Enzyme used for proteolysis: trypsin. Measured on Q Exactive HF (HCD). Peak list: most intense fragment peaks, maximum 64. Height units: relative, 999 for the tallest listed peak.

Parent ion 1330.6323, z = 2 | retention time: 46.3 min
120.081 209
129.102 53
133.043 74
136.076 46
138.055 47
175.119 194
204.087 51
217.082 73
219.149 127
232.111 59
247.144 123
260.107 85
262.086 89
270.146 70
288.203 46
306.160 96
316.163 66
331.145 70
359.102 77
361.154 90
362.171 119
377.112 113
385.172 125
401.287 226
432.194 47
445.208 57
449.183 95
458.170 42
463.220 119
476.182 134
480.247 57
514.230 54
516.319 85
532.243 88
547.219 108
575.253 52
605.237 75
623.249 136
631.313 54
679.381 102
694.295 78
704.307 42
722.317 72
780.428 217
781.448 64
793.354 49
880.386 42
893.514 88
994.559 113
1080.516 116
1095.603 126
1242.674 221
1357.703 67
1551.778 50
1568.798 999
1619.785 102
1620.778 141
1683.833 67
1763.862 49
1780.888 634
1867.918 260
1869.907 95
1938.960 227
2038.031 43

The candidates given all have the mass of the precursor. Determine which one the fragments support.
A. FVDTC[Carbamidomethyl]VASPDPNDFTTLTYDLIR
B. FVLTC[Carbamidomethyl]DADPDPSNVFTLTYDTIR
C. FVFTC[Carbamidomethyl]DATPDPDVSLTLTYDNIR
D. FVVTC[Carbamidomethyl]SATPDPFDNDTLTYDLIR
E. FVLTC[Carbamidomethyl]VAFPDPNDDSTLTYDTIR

Selected: A, FVDTC[Carbamidomethyl]VASPDPNDFTTLTYDLIR. Count of matched b and y ions: 24 for A, 3 for B, 3 for C, 9 for D and 3 for E.

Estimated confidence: 99%
Peak annotations:
1568.798 y13+
1780.888 y15+
1867.918 y16+
1938.960 y17+
401.287 y3+
1242.674 y10+
780.428 y6+
120.081 Imm-F
175.119 y1+
623.249 b5+
476.182 VDTC[Carbamidomethyl] internal
219.149 a2+
1095.603 y9+
247.144 b2+
362.171 b3+
463.220 b4+
377.112 DTC[Carbamidomethyl] internal
994.559 y8+
679.381 y5+
361.154 TC[Carbamidomethyl]V internal
262.086 TC[Carbamidomethyl] internal
893.514 y7+
516.319 y4+
260.107 C[Carbamidomethyl]V internal
359.102 DTC[Carbamidomethyl]-H2O internal
605.237 b5-H2O+
133.043 Imm-C(cam)
217.082 DT internal
722.317 b6+
331.145 C[Carbamidomethyl]VA internal
1683.833 y14+
1357.703 y11+
232.111 C[Carbamidomethyl]V-CO internal
445.208 b4-H2O+
1551.778 y13-NH3+
1763.862 y15-NH3+
793.354 b7+
432.194 TC[Carbamidomethyl]VA internal
136.076 Imm-Y
288.203 y2+
2038.031 y18+
880.386 b8+
704.307 b6-H2O+